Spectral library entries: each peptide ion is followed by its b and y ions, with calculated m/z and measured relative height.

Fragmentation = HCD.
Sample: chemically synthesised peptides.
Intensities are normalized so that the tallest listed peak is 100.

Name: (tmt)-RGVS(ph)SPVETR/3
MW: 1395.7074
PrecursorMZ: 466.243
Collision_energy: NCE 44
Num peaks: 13
175.119 63 y1
193.639 22 b1^2
222.150 39 b2^2
271.684 9 b3^2
276.167 100 y2
301.169 10 y5^2
386.271 5 b1
405.209 32 y3
443.293 8 b2
504.278 32 y4
542.361 4 b3
601.330 42 y5
688.362 9 y6

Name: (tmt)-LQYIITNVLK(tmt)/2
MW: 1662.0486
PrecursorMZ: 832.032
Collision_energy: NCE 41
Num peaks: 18
343.254 69 b1
376.276 69 y1
471.313 100 b2
489.360 47 y2
588.428 19 y3
634.376 100 b3
702.471 22 y4
747.460 80 b4
803.519 39 y5
860.544 36 b5
916.603 29 y6
961.592 18 b6
1029.687 14 y7
1075.635 21 b7
1174.703 11 b8
1192.750 8 y8
1287.787 5 b9
1320.809 5 y9

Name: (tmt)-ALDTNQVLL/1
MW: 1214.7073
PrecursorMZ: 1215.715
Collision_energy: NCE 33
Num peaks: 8
301.207 26 b1
414.291 24 b2
529.318 81 b3
630.366 21 b4
744.409 38 b5
872.468 100 b6
971.536 69 b7
1084.620 29 b8

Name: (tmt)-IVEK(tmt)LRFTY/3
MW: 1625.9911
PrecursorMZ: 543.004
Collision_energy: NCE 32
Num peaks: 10
182.081 49 y1
283.129 45 y2
343.254 36 b1
430.197 15 y3
442.323 26 b2
464.815 100 b4^2
521.357 57 b5^2
528.824 70 y6^2
571.365 21 b3
642.879 89 y8^2

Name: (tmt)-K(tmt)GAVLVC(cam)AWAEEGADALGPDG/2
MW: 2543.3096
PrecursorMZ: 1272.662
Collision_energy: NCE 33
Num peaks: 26
191.066 5 y2
288.119 100 y3
345.140 79 y4
458.225 25 y5
587.428 38 b1
644.450 4 b2
715.487 23 b3
757.950 65 b10^2
772.347 3 y9
814.555 50 b4
822.471 74 b11^2
886.992 57 b12^2
915.503 47 b13^2
927.639 56 b5
951.021 24 b14^2
1008.535 100 b15^2
1026.708 62 b6
1044.053 40 b16^2
1100.595 9 b17^2
1129.106 6 b18^2
1186.738 22 b7
1257.775 37 b8
1443.855 19 b9
1514.892 11 b10
1643.934 6 b11
1772.977 4 b12

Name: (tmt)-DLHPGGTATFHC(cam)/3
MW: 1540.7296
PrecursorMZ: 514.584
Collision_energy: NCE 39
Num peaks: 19
179.048 26 y1
298.174 11 b3^2
316.107 40 y2
345.197 100 b1
346.700 2 b4^2
375.211 9 b5^2
403.722 9 b6^2
454.245 11 b7^2
458.281 82 b2
463.176 7 y3
474.206 2 y9^2
489.764 9 b8^2
540.288 2 b9^2
564.224 4 y4
595.340 57 b3
635.261 2 y5
793.330 2 y7
850.351 8 y8
947.404 2 y9

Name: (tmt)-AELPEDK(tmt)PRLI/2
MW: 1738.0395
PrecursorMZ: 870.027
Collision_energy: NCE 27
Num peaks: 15
301.207 10 b1
428.303 12 y5^2
430.250 27 b2
498.340 9 y4
543.334 38 b3
598.864 6 y8^2
655.406 10 y9^2
747.938 10 b9^2
804.480 8 b10^2
855.598 94 y5
884.456 100 b6
970.625 9 y6
1196.720 33 y8
1309.804 8 y9
1438.847 10 y10